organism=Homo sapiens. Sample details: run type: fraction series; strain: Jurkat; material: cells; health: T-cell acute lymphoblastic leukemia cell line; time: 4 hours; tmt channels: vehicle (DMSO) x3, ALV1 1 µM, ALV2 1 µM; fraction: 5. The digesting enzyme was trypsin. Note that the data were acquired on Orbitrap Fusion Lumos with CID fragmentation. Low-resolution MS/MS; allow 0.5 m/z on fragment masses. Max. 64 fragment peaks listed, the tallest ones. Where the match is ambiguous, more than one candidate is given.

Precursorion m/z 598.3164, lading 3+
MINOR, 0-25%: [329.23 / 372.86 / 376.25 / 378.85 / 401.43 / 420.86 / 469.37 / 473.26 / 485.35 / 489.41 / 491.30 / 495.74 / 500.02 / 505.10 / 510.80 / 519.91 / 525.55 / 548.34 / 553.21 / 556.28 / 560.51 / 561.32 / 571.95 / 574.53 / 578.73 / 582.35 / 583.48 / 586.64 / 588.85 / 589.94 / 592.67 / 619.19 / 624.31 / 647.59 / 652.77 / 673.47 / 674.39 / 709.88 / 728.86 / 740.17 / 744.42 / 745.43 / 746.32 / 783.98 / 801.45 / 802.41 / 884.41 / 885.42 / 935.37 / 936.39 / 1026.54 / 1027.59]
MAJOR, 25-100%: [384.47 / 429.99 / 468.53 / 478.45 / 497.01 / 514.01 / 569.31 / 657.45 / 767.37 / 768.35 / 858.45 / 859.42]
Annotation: 485.35 y3 +FYR; 767.37 y6 +PGQ; 384.47 y6++; 935.37 y8 +PA; 468.53 y8++; 497.01 y9++ +G; 525.55 y10++ +G; 673.47 b4; 744.42 b5 +A; 372.86 b5++; 801.45 b6 +G; 401.43 b6++; 858.45 b7 +G; 429.99 b7++; 478.45 b8++ +P; 1026.54 b9 +A; 514.01 b9++
Top candidate: (+229.16)-SGLWAGGPAPGQFYR
Certainty: 99%
Not ruled out: none
Formula: C81[13C]4H122N21[15N]O21
Calculated mass: 1791.9259 Da
Precursor mass error: +0.8 ppm
Explained intensity: 47%
Cleavages seen: 7 of 14
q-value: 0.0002
Residues the ladder does not order: S1-W4, P10-Q12, F13-R15